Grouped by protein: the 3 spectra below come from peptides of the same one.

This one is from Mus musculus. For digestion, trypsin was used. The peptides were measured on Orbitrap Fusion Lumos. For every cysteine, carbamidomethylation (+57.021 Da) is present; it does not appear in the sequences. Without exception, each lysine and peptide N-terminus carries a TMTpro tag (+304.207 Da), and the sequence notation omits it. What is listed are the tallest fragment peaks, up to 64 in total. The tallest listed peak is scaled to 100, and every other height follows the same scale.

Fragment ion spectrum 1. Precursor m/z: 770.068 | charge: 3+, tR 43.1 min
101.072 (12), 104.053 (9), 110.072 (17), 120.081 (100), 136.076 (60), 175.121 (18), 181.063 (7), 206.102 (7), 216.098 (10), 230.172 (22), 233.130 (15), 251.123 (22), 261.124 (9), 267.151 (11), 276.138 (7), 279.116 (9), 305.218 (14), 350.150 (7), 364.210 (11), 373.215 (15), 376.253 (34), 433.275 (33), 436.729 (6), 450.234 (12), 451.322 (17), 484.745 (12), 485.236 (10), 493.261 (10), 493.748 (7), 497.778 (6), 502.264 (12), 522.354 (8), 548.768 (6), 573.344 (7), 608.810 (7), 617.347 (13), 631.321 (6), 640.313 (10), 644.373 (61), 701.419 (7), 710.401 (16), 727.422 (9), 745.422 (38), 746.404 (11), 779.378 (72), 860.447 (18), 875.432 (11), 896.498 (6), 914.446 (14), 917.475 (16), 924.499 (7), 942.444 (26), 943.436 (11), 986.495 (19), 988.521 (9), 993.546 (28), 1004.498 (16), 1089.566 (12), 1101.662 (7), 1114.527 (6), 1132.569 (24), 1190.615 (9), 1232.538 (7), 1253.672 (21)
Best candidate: TEEDYIPYPSVHEVLGR
ID confidence: almost certain, 99%
Peak annotations: imm H (110.072); imm Y (136.076); y1 (175.121); cleaved tag (305.218); y5 (573.344); y6 (710.401); b4 (779.378); y8 (896.498); a5 (914.446); b5 (942.444); y9 (993.546); y11 (1253.672)

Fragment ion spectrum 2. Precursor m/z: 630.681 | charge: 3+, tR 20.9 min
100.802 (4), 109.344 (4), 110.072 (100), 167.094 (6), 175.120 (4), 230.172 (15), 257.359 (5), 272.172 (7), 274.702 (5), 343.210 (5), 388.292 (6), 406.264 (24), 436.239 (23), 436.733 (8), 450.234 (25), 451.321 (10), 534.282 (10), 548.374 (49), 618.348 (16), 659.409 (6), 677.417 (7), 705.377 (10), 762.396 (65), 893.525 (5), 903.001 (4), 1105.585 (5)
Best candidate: TPDSGHVSQEPK
ID confidence: almost certain, 99%
Peak annotations: imm H (110.072); b1 (406.264); b6^2+ (450.234); y1 (451.321); b8-H2O^2+ (534.282); y2 (548.374); b3 (618.348); y3-H2O (659.409); y3 (677.417); b4 (705.377); b5 (762.396)

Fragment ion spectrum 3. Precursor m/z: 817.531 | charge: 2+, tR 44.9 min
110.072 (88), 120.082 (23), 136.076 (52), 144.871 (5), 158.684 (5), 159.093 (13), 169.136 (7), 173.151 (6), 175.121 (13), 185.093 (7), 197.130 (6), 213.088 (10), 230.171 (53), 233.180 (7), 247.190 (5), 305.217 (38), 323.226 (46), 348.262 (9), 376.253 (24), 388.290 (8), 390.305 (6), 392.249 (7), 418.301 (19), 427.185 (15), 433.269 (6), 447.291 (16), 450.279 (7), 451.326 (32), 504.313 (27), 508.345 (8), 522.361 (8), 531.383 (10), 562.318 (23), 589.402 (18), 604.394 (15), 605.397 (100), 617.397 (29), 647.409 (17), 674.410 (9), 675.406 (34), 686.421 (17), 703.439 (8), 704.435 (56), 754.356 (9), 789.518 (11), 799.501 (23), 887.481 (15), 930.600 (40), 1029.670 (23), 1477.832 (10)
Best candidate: AAGISLIVPGK
ID confidence: almost certain, 99%
Peak annotations: cleaved tag (305.217); a1 (348.262); b1 (376.253); b2 (447.291); y1 (451.326); b3 (504.313); y2 (508.345); a4 (589.402); y3 (605.397); b4 (617.397); b5-H2O (686.421); b5 (704.435); b6-H2O (799.501); b7 (930.600); b8 (1029.670)

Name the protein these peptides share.
Rap1 GTPase-activating protein 1 (Rap1gap, A2ALS5).

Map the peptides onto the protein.
TEEDYIPYPSVHEVLGR (23-39), AAGISLIVPGK (473-483), TPDSGHVSQEPK (522-533).

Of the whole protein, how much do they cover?
Coverage 6% (40/663 residues).